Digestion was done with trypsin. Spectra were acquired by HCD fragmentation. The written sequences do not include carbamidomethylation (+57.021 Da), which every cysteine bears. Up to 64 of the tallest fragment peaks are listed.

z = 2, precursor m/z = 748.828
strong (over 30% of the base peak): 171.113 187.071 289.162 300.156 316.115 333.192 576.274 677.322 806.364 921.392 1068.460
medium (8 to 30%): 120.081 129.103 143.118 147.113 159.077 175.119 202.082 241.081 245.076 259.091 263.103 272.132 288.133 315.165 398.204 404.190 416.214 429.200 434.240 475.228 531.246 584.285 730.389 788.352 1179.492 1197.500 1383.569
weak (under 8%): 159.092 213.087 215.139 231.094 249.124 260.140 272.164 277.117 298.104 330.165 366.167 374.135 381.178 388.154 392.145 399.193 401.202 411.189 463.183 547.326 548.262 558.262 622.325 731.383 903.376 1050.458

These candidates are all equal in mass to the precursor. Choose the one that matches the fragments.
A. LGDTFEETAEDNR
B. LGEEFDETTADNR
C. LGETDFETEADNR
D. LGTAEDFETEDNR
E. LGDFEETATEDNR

It's B: LGEEFDETTADNR. The number of matched b and y ions is 5 for A, 13 for B, 9 for C, 6 for D and 6 for E.

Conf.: 0.99
Explained peaks: 175.119 (y1) | 289.162 (y2) | 404.190 (y3) | 475.228 (y4) | 677.322 (y6) | 806.364 (y7) | 1068.460 (y9) | 1197.500 (y10) | 1383.569 (y12) | 171.113 (b2) | 300.156 (b3) | 429.200 (b4) | 921.392 (b8) | 272.132 (y2-NH3) | 788.352 (y7-H2O) | 1050.458 (y9-H2O) | 1179.492 (y10-H2O) | 411.189 (b4-H2O) | 558.262 (b5-H2O) | 903.376 (b8-H2O) | 143.118 (a2) | 272.164 (a3) | 401.202 (a4) | 159.077 (int(GE-CO)) | 187.071 (int(GE)) | 241.081 (int(EE-H2O)) | 245.076 (int(DE)) | 249.124 (int(EF-CO)) | 259.091 (int(EE)) | 263.103 (int(FD)) | 277.117 (int(EF)) | 298.104 (int(GEE-H2O)) | 316.115 (int(GEE)) | 374.135 (int(EFD-H2O)) | 392.145 (int(EFD)) | 463.183 (int(GEEF)) | 120.081 (imm(F))